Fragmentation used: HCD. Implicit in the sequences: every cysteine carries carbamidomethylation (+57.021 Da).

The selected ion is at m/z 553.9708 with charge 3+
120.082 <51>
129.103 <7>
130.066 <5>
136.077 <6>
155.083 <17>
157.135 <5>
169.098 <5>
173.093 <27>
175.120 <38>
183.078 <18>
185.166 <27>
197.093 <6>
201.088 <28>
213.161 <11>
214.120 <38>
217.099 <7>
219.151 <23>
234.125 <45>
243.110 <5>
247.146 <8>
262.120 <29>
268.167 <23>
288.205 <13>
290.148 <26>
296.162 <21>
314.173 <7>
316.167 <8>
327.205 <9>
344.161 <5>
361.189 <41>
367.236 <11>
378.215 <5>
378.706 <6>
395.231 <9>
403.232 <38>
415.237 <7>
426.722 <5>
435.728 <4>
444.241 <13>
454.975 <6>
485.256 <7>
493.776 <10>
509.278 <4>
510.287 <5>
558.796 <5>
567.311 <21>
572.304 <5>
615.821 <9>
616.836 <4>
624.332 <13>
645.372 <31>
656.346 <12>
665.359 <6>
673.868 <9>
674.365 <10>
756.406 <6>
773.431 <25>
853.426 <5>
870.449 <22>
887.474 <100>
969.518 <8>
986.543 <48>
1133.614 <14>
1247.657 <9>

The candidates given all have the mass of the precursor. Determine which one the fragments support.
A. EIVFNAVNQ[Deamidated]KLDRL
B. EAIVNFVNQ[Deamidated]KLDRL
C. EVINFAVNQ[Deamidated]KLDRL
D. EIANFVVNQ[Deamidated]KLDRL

EAIVNFVNQ[Deamidated]KLDRL, listed as B. Matched b and y ions: 6 for A, 13 for B, 6 for C and 8 for D.

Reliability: 0.85
Competing matches: EAIVNFVN[Deamidated]QKLDRL (0.05)
Annotated peaks (best match): imm. F = 120.082 | a2+ = 173.093 | b2-H2O+ = 183.078 | b2+ = 201.088 | y2+ = 288.205 | b3-H2O+ = 296.162 | b3+ = 314.173 | y6-H2O++ = 378.215 | y6-NH3++ = 378.706 | b4-H2O+ = 395.231 | y3+ = 403.232 | y7-NH3++ = 435.728 | y7++ = 444.241 | y8++ = 493.776 | b5-H2O+ = 509.278 | y9-NH3++ = 558.796 | y9++ = 567.311 | y10-NH3++ = 615.821 | y10++ = 624.332 | b6-H2O+ = 656.346 | y11-NH3++ = 665.359 | y11++ = 673.868 | y11++ iso1 = 674.365 | b7-NH3+ = 756.406 | b7+ = 773.431 | b8-NH3+ = 870.449 | b8+ = 887.474 | y8-NH3+ = 969.518 | y8+ = 986.543 | y9+ = 1133.614 | y10+ = 1247.657